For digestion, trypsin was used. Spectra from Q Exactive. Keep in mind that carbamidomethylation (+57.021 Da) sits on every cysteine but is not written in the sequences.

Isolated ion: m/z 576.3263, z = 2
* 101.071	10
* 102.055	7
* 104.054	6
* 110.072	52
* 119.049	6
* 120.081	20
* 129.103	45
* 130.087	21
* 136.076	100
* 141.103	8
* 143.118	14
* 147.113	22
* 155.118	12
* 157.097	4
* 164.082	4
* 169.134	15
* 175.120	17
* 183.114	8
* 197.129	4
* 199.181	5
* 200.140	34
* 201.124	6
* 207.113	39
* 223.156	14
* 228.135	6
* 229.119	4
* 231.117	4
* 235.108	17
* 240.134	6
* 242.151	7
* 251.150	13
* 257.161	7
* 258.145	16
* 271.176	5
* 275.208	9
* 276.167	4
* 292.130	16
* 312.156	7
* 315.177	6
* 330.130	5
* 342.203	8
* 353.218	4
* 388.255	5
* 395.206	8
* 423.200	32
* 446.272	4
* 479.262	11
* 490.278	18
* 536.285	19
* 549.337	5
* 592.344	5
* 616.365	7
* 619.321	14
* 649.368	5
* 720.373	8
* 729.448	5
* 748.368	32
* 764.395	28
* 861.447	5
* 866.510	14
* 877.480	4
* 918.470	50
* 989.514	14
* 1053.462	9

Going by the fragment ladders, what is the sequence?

The precursor, m/z 576.3263 with charge state 2+, has neutral mass 1150.638 Da.

y ladder, read from the C-terminal end, beginning with water plus a proton (19.018):
y1 147.113: +128.095 = K
y3 388.255: +241.142 = maybe L/I + Q; order not shown
y5 616.365: +228.110 = maybe D + L/I, or E + V, or M + P; order not shown
y6 729.448: +113.083 = L/I
y7 866.510: +137.062 = H
How far from the last y ion to MH+? 285.14 = maybe E + R, or V + W; order not shown

The b ions, taken from the N-terminus, build up from a proton (1.007):
b(n) 423.200: +422.193 = a gap of unknown composition
b(n) 536.285: +113.085 = L/I
b(n) 649.368: +113.083 = L/I
b(n) 764.395: +115.027 = D
b(n) 877.480: +113.085 = L/I
Remaining mass between the last b ion and MH+ - H2O: 256.15 = maybe K + Q; order not shown

The complement of y 147.113 lies 128.06 from b 877.480: Q

From these steps alone: [gap 285.14]HLLDLQK. Read L as L or I.

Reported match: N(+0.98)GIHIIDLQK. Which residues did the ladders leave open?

N(+0.98)GI weighs 285.132, for the gap of 285.14.
The peptide's calculated mass is 1150.635 Da.

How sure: 0.95
Assignments: 110.072 is immonium H, 129.103 is y1-H2O, 423.200 is b4, 764.395 is b7, 147.113 is y1, 130.087 is y1-NH3, 536.285 is b5, 258.145 is a3, 866.510 is y7, 479.262 is int(HIID), 101.071 is immonium Q, 395.206 is a4, 342.203 is int(IID), 616.365 is y5, 257.161 is y2-H2O, 729.448 is y6, 388.255 is y3, 649.368 is b6, 877.480 is b8